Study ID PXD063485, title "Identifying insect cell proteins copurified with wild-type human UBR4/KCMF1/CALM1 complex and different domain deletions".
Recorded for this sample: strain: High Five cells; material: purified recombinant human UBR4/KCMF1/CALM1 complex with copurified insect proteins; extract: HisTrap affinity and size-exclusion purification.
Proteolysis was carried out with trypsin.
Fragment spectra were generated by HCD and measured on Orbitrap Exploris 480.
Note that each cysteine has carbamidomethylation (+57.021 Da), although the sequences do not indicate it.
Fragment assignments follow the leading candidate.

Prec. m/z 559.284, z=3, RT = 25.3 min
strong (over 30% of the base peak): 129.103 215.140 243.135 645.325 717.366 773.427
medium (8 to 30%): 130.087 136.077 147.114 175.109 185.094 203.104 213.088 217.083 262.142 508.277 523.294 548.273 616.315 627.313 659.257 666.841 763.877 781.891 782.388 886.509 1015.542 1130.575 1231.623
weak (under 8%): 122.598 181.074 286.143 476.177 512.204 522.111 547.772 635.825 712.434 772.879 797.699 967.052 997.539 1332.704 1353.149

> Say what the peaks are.
147.114 y1 +K
262.142 y2 +D
548.273 y5 +NTA
645.325 y6 +P
773.427 y7 +K
886.509 y8 +L
1015.542 y9 +E
508.277 y9(2+)
1130.575 y10 +D
1231.623 y11 +T
616.315 y11(2+)
666.841 y12(2+) +T
717.366 y13(2+) +T
781.891 y14(2+) +E
243.135 b2 +IE
129.103 y1-H2O
130.087 y1-NH3
627.313 y6-H2O
997.539 y9-H2O
772.879 y14-H2O(2+)
215.140 a2
175.109 int(TT-CO)
185.094 int(TT-H2O)
203.104 int(TT)
217.083 int(TD)
782.388 y14(2+)+i

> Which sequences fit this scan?
IETTTDELKPNTADK - almost certain

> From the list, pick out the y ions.
y1, y2, y5, y6, y7, y8, y9, y10, y11, y12, y13 and y14.

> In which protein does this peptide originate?
Neurobeachin isoform X1 (LOC113502961, A0A7E5WIJ5), residues 1827 to 1841.

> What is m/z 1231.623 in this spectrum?
The peak at m/z 1231.623 comes from y11, that is, the last 11 residues (TDELKPNTADK), charge 1+.

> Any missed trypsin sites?
There are none.